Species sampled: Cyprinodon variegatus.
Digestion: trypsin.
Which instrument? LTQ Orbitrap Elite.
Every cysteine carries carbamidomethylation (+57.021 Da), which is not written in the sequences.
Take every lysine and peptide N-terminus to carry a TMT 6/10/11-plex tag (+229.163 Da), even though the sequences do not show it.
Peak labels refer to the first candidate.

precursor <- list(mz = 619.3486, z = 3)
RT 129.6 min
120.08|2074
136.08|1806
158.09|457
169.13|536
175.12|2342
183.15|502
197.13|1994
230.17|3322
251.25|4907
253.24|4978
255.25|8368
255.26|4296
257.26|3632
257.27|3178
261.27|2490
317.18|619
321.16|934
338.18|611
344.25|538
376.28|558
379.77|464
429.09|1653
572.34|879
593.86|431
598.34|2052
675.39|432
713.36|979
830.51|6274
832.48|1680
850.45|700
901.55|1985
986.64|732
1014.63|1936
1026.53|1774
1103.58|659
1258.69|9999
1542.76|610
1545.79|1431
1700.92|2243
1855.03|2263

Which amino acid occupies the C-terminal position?
It is arginine (R).

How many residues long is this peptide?
Peptide length = 12 residues.

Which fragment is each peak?
175.12 = y1 +R | 338.18 = y2 +Y | 598.34 = y4 +FL | 713.36 = y5 +D | 1026.53 = y8 +ALE | 830.51 = b4 | 901.55 = b5 +A | 1014.63 = b6 +L | 572.34 = b7^2 +E | 158.09 = y1-17 | 321.16 = y2-17 | 986.64 = a6 | 120.08 = imm F | 136.08 = imm Y | 230.17 = cleaved tag

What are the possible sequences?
{"KGADALEDFLYR": "almost certain"}

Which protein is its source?
RNA helicase (A0A3Q2CTM3), residues 525 to 536; number of other genes with the same peptide: 3.